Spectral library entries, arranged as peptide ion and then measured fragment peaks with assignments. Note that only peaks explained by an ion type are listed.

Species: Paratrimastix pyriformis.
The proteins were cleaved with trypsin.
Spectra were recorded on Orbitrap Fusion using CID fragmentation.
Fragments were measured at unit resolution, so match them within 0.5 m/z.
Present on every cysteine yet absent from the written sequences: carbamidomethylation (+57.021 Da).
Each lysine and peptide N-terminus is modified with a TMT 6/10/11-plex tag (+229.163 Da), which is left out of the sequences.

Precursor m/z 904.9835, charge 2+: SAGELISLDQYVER
1635.05 (Intensität 14) (b_13)
1505.94 (Intensität 5) (b_12)
1492.88 (Intensität 13) (y_13)
1421.88 (Intensität 13) (y_12)
1406.92 (Intensität 7) (b_11)
1364.83 (Intensität 4) (y_11)
1243.79 (Intensität 10) (b_10)
1235.77 (Intensität 24) (y_10)
1122.76 (Intensität 24) (y_9)
1115.75 (Intensität 100) (b_9)
1097.60 (Intensität 3) (b_9-H2O)
1009.66 (Intensität 42) (y_8)
1000.70 (Intensität 5) (b_8)
982.68 (Intensität 10) (b_8-H2O)
922.57 (Intensität 7) (y_7)
896.03 (Intensität 24) (precursor-H2O++)
887.47 (Intensität 16) (b_7)
809.42 (Intensität 11) (y_6)
800.56 (Intensität 45) (b_6)
694.41 (Intensität 100) (y_5)
687.41 (Intensität 39) (b_5)
659.51 (Intensität 6) (a_5)
574.30 (Intensität 34) (b_4)
546.27 (Intensität 8) (a_4)
445.31 (Intensität 6) (b_3)
388.33 (Intensität 6) (b_2)
317.30 (Intensität 6) (b_1)
Match probability: 99%

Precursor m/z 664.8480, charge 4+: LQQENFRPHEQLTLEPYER
1021.64 (Intensität 5) (y_8 M+1)
1020.61 (Intensität 8) (y_8)
926.34 (Intensität 11) (b_13++)
908.54 (Intensität 14) (y_7 M+1)
907.46 (Intensität 25) (y_7)
875.88 (Intensität 19) (b_12++)
819.23 (Intensität 19) (b_11++)
807.48 (Intensität 10) (y_6 M+1)
806.41 (Intensität 22) (y_6)
755.17 (Intensität 25) (b_10++)
698.57 (Intensität 51) (b_15+++)
693.07 (Intensität 39) (y_5)
690.69 (Intensität 32) (b_9++)
675.21 (Intensität 3) (y_5-H2O)
643.81 (Intensität 4) (y_15+++)
617.85 (Intensität 36) (b_13+++)
584.21 (Intensität 56) (b_12+++)
574.90 (Intensität 21) (y_9++)
573.47 (Intensität 5) (b_7++)
565.46 (Intensität 21) (y_4 M+1)
564.26 (Intensität 63) (y_4)
546.53 (Intensität 100) (b_11+++)
503.82 (Intensität 8) (b_10+++)
282.80 (Intensität 4) (y_4++)
Match probability: 99%